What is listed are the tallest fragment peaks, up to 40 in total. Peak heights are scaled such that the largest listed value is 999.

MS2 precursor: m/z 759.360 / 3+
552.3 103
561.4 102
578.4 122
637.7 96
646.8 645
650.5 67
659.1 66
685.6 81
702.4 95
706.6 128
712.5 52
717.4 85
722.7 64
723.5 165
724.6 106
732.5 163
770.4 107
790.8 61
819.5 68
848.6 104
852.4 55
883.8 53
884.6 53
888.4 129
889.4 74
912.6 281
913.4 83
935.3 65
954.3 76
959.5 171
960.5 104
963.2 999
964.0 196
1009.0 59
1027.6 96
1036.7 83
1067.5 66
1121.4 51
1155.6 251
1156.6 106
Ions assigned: y6 = 702.4 | y7 +W = 888.4 | y8 +A = 959.5 | y10 +PV = 1155.6 | y10(2+) = 578.4 | y14(2+) = 790.8 | y15(2+) +D = 848.6 | y16(2+) +A = 883.8 | y17(2+) +G = 912.6 | y18(2+) +T = 963.2 | y19(2+) +M[Oxidation] = 1036.7 | b7 = 852.4 | b10 +PGD = 1121.4 | b10(2+) = 561.4 | b18(2+) = 1009.0 | y19-H2O(2+) = 1027.6 | b10-H2O(2+) = 552.3 | b12-H2O(2+) = 650.5 | y7+i = 889.4 | y8+i = 960.5 | y10+i = 1156.6
Peptide call: [Carbamidomethyl]-FM[Oxidation]TGADRPGDPVAWQENAIK (moderate, 80%)
Precursor neutral mass: 2275.058 Da

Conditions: The sample was sourced from Pseudomonas putida KT2440. Conditions of this sample: strain: KT2440; material: PHA granules; medium: M63 nitrogen-limited minimal medium with 15 mM sodium octanoate; time: 24 hours; extract: sucrose gradient granule isolation. Proteins were subjected to digestion with trypsin. Run on LTQ Orbitrap Velos, fragmented with CID. Low-resolution MS/MS; allow 0.5 m/z on fragment masses.